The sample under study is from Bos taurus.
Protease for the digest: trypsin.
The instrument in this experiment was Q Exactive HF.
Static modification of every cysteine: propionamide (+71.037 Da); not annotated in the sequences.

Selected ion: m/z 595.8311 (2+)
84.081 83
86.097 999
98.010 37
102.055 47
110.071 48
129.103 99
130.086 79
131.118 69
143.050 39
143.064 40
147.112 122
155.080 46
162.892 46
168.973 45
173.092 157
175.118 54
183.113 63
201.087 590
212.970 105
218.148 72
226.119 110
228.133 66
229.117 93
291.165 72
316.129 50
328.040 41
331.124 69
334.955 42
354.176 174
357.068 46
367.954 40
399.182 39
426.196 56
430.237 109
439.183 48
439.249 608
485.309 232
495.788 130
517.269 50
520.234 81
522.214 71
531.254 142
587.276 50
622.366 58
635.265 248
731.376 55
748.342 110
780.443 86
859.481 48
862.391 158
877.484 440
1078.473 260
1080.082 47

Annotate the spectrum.
m/z 147.112: y1 +K
m/z 218.148: y2 +A
m/z 485.309: y5 +PVA
m/z 622.366: y6 +H
m/z 780.443: y8 +GT
m/z 877.484: y9 +P
m/z 439.249: y9^2
m/z 495.788: y10^2 +L
m/z 201.087: b2 +AE
m/z 129.103: y1-H2O
m/z 130.086: y1-NH3
m/z 859.481: y9-H2O
m/z 430.237: y9-H2O^2
m/z 173.092: a2
m/z 155.080: internal PG
m/z 84.081: imm. K-NH3
m/z 86.097: imm. L/I
m/z 102.055: imm. E
m/z 110.071: imm. H

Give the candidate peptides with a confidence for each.
AELPGTHPVAAK (99%)

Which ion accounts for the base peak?
At m/z 86.097 the ion is imm. L/I, which denotes the immonium ion of leucine or isoleucine.

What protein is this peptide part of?
Uridine 5'-monophosphate synthase (UMPS, P31754), residues 231 to 242.

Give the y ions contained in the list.
y1, y2, y5, y6, y8, y9 and y10.

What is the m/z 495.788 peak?
m/z 495.788 is due to y10^2, that is, the last 10 residues (LPGTHPVAAK), charge 2+.